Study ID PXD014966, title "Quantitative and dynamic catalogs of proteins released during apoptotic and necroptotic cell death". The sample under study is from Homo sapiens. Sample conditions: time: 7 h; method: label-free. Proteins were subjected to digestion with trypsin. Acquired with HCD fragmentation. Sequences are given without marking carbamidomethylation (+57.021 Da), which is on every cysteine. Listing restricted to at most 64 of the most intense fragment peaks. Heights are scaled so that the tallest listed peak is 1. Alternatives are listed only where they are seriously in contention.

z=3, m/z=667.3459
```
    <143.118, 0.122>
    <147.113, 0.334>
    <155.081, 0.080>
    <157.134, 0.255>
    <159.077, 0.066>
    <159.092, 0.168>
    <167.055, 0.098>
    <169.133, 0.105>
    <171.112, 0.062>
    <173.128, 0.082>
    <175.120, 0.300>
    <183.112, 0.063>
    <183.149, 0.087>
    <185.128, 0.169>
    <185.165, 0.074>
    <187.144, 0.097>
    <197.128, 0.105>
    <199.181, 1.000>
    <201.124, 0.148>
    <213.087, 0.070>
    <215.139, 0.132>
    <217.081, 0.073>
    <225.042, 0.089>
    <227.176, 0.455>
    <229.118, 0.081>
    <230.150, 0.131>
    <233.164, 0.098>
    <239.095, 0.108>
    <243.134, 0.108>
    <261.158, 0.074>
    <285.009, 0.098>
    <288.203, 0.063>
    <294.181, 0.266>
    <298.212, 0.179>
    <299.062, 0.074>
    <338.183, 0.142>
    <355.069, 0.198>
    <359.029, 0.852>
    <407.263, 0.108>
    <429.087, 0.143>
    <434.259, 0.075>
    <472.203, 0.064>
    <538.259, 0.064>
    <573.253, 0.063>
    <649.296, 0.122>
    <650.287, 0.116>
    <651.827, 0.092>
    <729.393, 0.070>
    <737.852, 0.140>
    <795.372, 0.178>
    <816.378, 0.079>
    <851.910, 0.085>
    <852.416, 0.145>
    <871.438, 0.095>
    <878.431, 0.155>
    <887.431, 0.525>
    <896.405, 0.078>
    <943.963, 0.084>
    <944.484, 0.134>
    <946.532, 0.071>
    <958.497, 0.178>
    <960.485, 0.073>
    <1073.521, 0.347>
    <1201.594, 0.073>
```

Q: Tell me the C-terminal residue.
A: Lysine, symbol K.

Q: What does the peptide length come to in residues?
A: Its length is 18 residues.

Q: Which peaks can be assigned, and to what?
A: 147.113 [y1+], 157.134 [internal IA-CO], 185.128 [internal IA], 199.181 [a2+], 201.124 [internal LD-CO], 215.139 [internal EI-CO], 217.081 [internal DT], 227.176 [b2+], 229.118 [internal LD], 230.150 [internal TK], 233.164 [internal IF-CO], 243.134 [internal EI], 261.158 [internal IF], 294.181 [y2+], 298.212 [b3+], 407.263 [y3+], 651.827 [y11++], 737.852 [y13++], 795.372 [y14++], 851.910 [y15++], 852.416 [y15++ M+1], 878.431 [y16-H2O++], 887.431 [y16++], 943.963 [y17++], 958.497 [y8+], 1073.521 [y9+], 1201.594 [y10+]

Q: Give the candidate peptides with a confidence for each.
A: IIALDGDTKN(+0.98)STFSEIFK - confident

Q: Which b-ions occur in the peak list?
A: b2 and b3.

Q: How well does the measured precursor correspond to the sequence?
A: We calculate m/z 667.3456, so the error is +0.4 ppm.